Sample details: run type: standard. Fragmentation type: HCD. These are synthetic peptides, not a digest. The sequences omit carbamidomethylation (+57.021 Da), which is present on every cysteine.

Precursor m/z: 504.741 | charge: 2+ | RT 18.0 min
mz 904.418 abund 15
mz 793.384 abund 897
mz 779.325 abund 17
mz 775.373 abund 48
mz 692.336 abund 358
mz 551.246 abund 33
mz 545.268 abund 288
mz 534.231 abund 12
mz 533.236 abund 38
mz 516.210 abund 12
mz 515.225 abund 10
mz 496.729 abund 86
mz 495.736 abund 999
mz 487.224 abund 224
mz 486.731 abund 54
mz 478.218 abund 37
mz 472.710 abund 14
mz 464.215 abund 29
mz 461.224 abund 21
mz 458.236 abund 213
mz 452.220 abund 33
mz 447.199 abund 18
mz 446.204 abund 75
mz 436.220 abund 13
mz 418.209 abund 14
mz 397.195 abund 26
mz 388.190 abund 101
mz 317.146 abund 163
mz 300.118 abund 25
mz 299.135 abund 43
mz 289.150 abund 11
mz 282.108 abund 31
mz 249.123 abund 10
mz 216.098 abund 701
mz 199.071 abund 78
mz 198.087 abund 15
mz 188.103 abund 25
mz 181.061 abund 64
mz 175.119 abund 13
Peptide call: SQTFSPGER
Confidence: 0.99
Chemical formula: C42H65N13O16
Theoretical neutral mass: 1007.4672 Da
Cleavages seen: 6 of 8
Precursor neutral mass: 1007.467 Da
Order not shown by the fragments: P6-E8
Peaks accounted for: y1 (175.119), a2 (188.103), b2-H2O (198.087), b2-NH3 (199.071), b2 (216.098), internal TF (249.123), a3 (289.150), b3-H2O (299.135), b3-NH3 (300.118), b3 (317.146), y7-H2O(2+) (388.190), y7(2+) (397.195), a4 (436.220), b4-H2O (446.204), y8-H2O(2+) (452.220), y4 (458.236), y8(2+) (461.224), b4 (464.215), prec-H2O(2+) (495.736), b5-H2O (533.236), y5 (545.268), b5 (551.246), y6 (692.336), y7-H2O (775.373), y7 (793.384), y8-NH3 (904.418)